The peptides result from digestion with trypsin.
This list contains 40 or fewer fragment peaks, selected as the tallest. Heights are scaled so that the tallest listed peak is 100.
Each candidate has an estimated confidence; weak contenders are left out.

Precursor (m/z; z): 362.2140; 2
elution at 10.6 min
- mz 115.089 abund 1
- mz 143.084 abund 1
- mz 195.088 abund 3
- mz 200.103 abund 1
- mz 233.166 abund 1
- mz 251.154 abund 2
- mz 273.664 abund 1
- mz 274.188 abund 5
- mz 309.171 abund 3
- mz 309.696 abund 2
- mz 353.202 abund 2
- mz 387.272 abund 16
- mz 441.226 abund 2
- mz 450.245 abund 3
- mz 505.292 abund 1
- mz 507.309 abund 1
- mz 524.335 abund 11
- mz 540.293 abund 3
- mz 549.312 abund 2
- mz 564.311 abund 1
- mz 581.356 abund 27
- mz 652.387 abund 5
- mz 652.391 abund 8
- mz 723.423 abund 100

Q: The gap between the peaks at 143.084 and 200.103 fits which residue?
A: The difference is 57.019, which corresponds to glycine (G), residue mass 57.021.

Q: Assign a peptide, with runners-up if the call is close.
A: AAGHLVR
Probability: 90%

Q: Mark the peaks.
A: 723.423: prec+, 581.356: y5+, 387.272: y3+, 524.335: y4+, 274.188: y2+, 652.387: y6+, 450.245: b5+, 549.312: b6+, 507.309: y4-NH3+, 143.084: b2+, 200.103: b3+

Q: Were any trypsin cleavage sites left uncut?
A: No.